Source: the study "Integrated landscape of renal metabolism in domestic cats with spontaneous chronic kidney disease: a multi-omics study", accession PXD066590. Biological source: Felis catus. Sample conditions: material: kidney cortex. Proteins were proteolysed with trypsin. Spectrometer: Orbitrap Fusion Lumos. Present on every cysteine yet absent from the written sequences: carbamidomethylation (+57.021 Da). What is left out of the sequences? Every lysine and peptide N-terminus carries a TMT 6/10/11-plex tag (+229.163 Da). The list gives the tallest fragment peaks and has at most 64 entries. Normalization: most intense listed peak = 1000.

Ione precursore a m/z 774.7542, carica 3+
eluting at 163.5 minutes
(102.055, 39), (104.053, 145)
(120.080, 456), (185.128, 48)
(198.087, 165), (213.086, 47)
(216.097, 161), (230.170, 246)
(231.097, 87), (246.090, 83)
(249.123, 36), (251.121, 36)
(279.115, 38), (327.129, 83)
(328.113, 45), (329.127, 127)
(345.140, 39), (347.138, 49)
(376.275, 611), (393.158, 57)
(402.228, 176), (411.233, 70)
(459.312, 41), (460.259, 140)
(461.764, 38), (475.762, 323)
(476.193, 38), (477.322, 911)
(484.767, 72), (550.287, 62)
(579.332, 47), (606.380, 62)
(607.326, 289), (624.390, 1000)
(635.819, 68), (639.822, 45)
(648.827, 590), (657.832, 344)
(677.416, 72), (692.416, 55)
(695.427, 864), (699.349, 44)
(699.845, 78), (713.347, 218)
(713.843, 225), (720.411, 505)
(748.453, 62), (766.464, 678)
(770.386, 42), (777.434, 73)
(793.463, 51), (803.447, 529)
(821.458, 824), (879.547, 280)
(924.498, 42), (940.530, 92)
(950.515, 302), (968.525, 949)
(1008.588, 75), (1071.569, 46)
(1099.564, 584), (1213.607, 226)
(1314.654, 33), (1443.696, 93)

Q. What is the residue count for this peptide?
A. Number of residues: 16.

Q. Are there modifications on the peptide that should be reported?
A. None.

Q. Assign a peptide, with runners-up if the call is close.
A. TEFLTFMNTELAAFTK (confidence 0.99)

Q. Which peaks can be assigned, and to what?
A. 624.390 y3, 968.525 b6, 477.322 y2, 695.427 y4, 821.458 b5, 766.464 y5, 376.275 y1, 1099.564 b7, 803.447 b5-H2O, 720.411 b4, 120.080 F immonium, 950.515 b6-H2O, 607.326 b3, 879.547 y6, 230.170 tag ion, 1213.607 b8, 198.087 int(NT-H2O), 216.097 int(NT), 104.053 M immonium, 460.259 b2, 329.127 int(MNT-H2O), 1443.696 b10, 940.530 a6, 231.097 int(TE), 246.090 int(MN), 327.129 int(NTE-H2O), 1008.588 y7, 677.416 y4-H2O, 606.380 y3-H2O, 748.453 y5-H2O, 393.158 int(FMN), 692.416 a4, 793.463 a5, 347.138 int(MNT), 185.128 int(LA), 213.086 int(TE-H2O), 579.332 a3, 1071.569 a7, 459.312 y2-H2O, 345.140 int(NTE), 102.055 E immonium, 279.115 int(FM), 251.121 int(FM-CO), 249.123 int(TF), 1314.654 b9

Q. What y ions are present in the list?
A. y1, y2, y3, y4, y5, y6 and y7.